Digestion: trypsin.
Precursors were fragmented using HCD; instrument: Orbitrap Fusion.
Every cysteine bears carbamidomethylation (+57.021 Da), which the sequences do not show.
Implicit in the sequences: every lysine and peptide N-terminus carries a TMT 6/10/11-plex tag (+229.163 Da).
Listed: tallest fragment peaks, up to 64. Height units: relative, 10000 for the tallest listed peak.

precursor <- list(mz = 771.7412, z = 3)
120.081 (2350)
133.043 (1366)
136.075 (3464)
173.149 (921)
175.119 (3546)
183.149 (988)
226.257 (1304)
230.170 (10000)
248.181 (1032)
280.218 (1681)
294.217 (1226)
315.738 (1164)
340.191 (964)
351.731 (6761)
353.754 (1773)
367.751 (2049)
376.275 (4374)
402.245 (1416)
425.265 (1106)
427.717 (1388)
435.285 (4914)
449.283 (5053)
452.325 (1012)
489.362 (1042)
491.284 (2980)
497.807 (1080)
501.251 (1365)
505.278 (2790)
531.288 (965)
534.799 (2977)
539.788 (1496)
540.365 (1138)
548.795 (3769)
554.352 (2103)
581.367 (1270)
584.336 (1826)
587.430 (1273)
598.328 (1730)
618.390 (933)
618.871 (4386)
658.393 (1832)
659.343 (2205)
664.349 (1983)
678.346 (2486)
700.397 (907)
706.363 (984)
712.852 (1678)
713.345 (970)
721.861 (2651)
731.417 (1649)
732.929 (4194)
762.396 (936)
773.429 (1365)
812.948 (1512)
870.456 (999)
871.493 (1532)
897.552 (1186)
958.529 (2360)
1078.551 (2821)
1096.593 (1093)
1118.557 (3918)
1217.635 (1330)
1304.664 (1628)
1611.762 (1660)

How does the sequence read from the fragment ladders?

The precursor at m/z 771.7412, charge 3+, has a neutral mass of 2312.202 Da.

For the y series, read from the C-terminus and start from water plus a proton (19.018):
y1 175.119: +156.101 = R
y3 402.245: +227.126 = a gap, perhaps A + R, or L/I + N, or Q + V
y4 531.288: +129.043 = E
y5 659.343: +128.055 = Q
y7 871.493: +212.150 = a gap, perhaps L/I + V
y8 958.529: +87.036 = S
y9 1118.557: +160.028 = C(+57.02)
y10 1217.635: +99.078 = V
y11 1304.664: +87.029 = S
y13 1611.762: +307.098 = a gap, perhaps C(+57.02) + F
MH+ exceeds the last y ion by 701.45, corresponding to a gap, perhaps D + K(+229.16), after taking off the terminal +229.16

b series, read from the N-terminus, starting from a proton (1.007):
b1 587.430: +586.423 = K(+229.16) with the terminal +229.16
b(n) 1096.593: +509.163 = unidentified residues

Joining the ladders at b 587.430 and y 1611.762: 115.02 = D

Sequence with mass gaps: KD[gap 307.098]SVCS[gap 212.150]QE[gap 227.126]R.

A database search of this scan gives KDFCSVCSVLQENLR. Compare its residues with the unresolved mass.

FC(+57.02) weighs 307.099, for the gap of 307.098.
VL weighs 212.152, for the gap of 212.150.
NL weighs 227.127, for the gap of 227.126.
The whole peptide comes to 2312.202 Da, against 2312.202 measured.

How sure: very strong, 99%
Matched peaks: 175.12 [y1+], 402.25 [y3+], 531.29 [y4+], 659.34 [y5+], 871.49 [y7+], 958.53 [y8+], 1118.56 [y9+], 1217.64 [y10+], 1304.66 [y11+], 1611.76 [y13+], 587.43 [b1+], 294.22 [b1++], 351.73 [b2++], 425.27 [b3++], 505.28 [b4++], 1096.59 [b5+], 548.80 [b5++], 598.33 [b6++], 678.35 [b7++], 721.86 [b8++], 539.79 [b5-H2O++], 712.85 [b8-H2O++], 713.35 [b8-NH3++], 762.40 [b9-H2O++], 120.08 [immonium F], 133.04 [immonium C(cam)], 230.17 [tag ion]